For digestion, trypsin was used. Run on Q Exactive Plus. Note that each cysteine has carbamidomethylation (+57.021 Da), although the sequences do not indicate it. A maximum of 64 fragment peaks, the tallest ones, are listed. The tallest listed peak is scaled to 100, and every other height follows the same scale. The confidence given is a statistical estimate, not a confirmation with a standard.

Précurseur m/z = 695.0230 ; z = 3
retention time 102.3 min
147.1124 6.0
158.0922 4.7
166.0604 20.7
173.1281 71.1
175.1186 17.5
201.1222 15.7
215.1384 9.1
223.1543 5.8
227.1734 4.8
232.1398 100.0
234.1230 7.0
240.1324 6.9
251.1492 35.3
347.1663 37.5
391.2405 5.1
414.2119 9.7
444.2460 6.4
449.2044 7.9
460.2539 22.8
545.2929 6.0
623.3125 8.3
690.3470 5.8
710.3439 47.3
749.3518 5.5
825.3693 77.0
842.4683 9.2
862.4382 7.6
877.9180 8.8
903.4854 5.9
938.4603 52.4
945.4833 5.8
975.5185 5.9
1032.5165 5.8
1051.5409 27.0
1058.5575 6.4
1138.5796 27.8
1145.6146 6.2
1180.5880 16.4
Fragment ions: 175.1186 [y(1)+ +R], 232.1398 [y(2)+ +G], 347.1663 [y(3)+ +D], 460.2539 [y(4)+ +I], 623.3125 [y(5)+ +Y], 710.3439 [y(6)+ +S], 825.3693 [y(7)+ +D], 938.4603 [y(8)+ +L], 1051.5409 [y(9)+ +L], 1180.5880 [y(10)+ +E], 877.9180 [y(15)++], 201.1222 [b(2)+ +SL], 444.2460 [b(4)+ +KD], 545.2929 [b(5)+ +T], 903.4854 [b(8)+ +TEK], 1032.5165 [b(9)+ +E], 1145.6146 [b(10)+ +L], 158.0922 [y(1)-NH3+], 173.1281 [a(2)+], 227.1734 [internal-LL], 449.2044 [internal-YIDG]
First choice: SLKDTTEKELLDSYIDGR (99%)
Mods: none
Molecular formula: C89H147N23O34
Calculated mass: 2082.0481 Da
Precursor error: -0.4 ppm
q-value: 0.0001
Measured neutral mass: 2082.047 Da
Residues whose order the peaks leave open: S1-L2, T6-K8
Looks chimeric with: IHYLLNEDIMK (2+, m/z 694.87): 147.1124 [y(1)+], 251.1492 [b(2)+], 414.2119 [b(3)+], 749.3518 [y(6)+], 862.4382 [y(7)+], 975.5185 [y(8)+], 1138.5796 [y(9)+]